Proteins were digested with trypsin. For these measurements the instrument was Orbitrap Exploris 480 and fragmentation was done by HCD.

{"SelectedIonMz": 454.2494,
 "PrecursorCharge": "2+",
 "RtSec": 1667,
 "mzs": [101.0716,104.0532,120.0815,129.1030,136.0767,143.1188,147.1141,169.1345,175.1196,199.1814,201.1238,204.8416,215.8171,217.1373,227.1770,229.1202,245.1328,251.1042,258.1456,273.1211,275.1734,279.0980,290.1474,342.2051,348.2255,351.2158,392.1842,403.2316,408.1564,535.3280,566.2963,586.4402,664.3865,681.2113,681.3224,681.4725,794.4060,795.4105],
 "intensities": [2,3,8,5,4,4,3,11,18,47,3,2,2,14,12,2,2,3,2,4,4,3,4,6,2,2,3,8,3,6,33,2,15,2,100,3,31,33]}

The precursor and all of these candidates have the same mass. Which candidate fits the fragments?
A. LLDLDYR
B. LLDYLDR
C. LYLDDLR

Choice B, LLDYLDR. b and y ions with a match: 6 for A, 8 for B and 3 for C.

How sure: 99%
Matched peaks:
mz,ion
681.3224,y5
199.1814,a2
566.2963,y4
794.4060,y6
175.1196,y1
227.1770,b2
403.2316,y3
342.2051,b3
136.0767,imm Y
290.1474,y2
273.1211,y2-NH3
251.1042,internal DY-CO
392.1842,internal LDY
279.0980,internal DY
201.1238,internal LD-CO
229.1202,internal LD